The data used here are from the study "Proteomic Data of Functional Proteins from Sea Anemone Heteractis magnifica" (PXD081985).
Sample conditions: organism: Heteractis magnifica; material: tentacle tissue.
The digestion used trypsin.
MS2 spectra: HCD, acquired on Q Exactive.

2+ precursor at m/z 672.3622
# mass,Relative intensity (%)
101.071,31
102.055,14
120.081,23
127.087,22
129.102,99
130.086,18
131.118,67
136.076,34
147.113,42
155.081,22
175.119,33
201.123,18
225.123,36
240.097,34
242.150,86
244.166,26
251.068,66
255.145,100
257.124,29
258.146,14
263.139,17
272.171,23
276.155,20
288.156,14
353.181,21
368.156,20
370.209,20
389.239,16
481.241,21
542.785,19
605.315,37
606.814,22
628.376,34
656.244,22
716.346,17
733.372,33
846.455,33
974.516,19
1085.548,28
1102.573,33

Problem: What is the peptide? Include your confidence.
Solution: IQQQIQSELEK (confident, 99%)

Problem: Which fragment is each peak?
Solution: 101.071: immonium Q; 102.055: immonium E; 129.102: y1-H2O; 130.086: y1-NH3; 147.113: y1; 225.123: b2-NH3; 242.150: b2; 257.124: internal QQ; 258.146: y2-H2O; 276.155: y2; 353.181: b3-NH3; 370.209: b3; 389.239: y3; 481.241: b4-NH3; 542.785: y9-H2O(2+); 605.315: y5; 606.814: y10-H2O(2+); 716.346: y6-NH3; 733.372: y6; 846.455: y7; 974.516: y8; 1085.548: y9-NH3; 1102.573: y9

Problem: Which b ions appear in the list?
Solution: b2 and b3.

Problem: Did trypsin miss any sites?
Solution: It has none.

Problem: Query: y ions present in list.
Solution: y1, y2, y3, y5, y6, y7, y8 and y9.